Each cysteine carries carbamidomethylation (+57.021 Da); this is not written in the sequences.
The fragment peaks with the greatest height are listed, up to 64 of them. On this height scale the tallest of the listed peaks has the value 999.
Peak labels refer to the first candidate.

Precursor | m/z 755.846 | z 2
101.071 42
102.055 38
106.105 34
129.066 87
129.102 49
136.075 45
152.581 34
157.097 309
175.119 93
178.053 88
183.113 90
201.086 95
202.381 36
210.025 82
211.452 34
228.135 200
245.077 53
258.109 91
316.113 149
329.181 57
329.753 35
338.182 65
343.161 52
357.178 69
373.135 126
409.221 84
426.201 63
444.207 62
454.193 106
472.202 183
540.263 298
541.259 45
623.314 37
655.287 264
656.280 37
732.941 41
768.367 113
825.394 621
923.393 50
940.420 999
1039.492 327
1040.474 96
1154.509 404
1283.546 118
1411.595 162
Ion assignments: y1 +R (175.119), y2 +Y (338.182), y3 +A (409.221), y4 +M (540.263), y5 +D (655.287), y6 +I (768.367), y7 +G (825.394), y8 +D (940.420), y9 +V (1039.492), y10 +D (1154.509), y11 +E (1283.546), y13 +GA (1411.595), b2 +VG (157.097), b3 +A (228.135), b4 +E (357.178), b5 +D (472.202), y8-NH3 (923.393), b5-H2O (454.193), a2 (129.102), a4 (329.181), a5 (444.207), internal GA-CO (101.071), internal GA (129.066), internal AE (201.086), internal ED (245.077), internal GAE (258.109), internal AED (316.113), internal GAED (373.135), imm(E) (102.055), imm(Y) (136.075)
Candidate peptides: {"VGAEDVDGIDMAYR": 0.99}
PTMs: none
Formula: C63H99N17O24S
Matched intensity: 87%
Order taken from the database: none

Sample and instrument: The protease here was trypsin. The peptide ions were fragmented by HCD; the mass spectrometer was Q Exactive.